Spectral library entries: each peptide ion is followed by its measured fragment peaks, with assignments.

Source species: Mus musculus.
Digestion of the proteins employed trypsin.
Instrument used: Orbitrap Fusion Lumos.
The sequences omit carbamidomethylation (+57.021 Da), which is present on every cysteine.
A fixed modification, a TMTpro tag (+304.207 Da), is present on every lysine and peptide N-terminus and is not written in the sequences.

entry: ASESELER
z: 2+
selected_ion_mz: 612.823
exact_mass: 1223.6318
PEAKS
112.087 125 [imm(R-NH3)],
115.086 124,
116.070 211,
158.092 296 [y1-NH3],
172.109 125,
173.149 102,
175.119 2113 [y1],
217.082 186,
230.170 426,
243.133 114,
254.113 161,
269.124 142,
276.152 153,
287.134 112 [y2-NH3],
304.161 140 [y2],
305.214 226 [whole tag],
341.146 151,
348.256 137 [a1],
359.156 152,
376.251 391 [b1],
382.207 167,
395.699 144,
400.218 177 [y3-NH3],
417.245 548 [y3],
419.258 223,
454.229 126,
463.283 249 [b2],
578.310 1945,
586.320 191,
591.323 113,
592.326 205 [b3],
616.340 162,
620.320 119,
628.340 551,
629.324 350,
633.320 729 [y5],
646.351 7354,
661.347 106 [b4-H2O],
678.353 105,
679.358 139 [b4],
780.403 126 [a5],
807.398 249,
808.399 538 [b5],
831.413 110,
849.392 145 [y7],
920.482 247,
936.459 150,
994.482 135,
995.474 215,
1046.495 119,
1047.481 184,
1051.497 1792,
1063.517 271,
1064.506 1072,
1068.517 10000,
1095.510 369,
1097.513 209,
1223.639 3435
Assignment confidence: secure, 99%